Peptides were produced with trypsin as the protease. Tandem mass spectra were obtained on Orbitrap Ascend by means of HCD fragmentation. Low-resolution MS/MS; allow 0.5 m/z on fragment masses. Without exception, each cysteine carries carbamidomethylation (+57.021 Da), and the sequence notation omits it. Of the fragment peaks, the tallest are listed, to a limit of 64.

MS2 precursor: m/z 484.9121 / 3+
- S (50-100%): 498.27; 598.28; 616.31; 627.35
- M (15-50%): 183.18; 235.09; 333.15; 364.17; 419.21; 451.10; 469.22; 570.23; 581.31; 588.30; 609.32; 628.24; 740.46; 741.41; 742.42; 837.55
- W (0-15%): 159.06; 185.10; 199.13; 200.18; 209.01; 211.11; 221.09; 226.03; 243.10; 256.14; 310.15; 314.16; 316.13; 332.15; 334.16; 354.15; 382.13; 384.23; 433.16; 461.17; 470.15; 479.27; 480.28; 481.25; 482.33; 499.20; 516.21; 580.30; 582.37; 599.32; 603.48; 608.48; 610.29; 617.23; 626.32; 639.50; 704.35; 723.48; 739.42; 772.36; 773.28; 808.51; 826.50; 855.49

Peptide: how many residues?
The peptide is 12 residues long.

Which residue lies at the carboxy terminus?
Arginine, written R.

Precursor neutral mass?
The neutral mass is 1451.714 Da, from (m/z − 1.00728) × 3.

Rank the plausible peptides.
HPFSFPLENQAR[+10.0083] - 0.99

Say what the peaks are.
y1 = 185.10; b2 = 235.09; y2 = 256.14; y5++ = 314.16; a3 = 354.15; b3-H2O = 364.17; b3 = 382.13; y3 = 384.23; y7++ = 419.21; b4 = 469.22; b4 13C = 470.15; y4-H2O = 480.28; y4-NH3 = 481.25; y4 = 498.27; y4 13C = 499.20; a5 = 588.30; b5-H2O = 598.28; y5-H2O = 609.32; b5 = 616.31; b5 13C = 617.23; y5 = 627.35; y5 13C = 628.24; y6 = 740.46; y6 13C = 741.41; b7-H2O = 808.51; b7 = 826.50; y7 = 837.55

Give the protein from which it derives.
Myb-binding protein 1A (MYBBP1A, Q9BQG0), residues 499 to 510.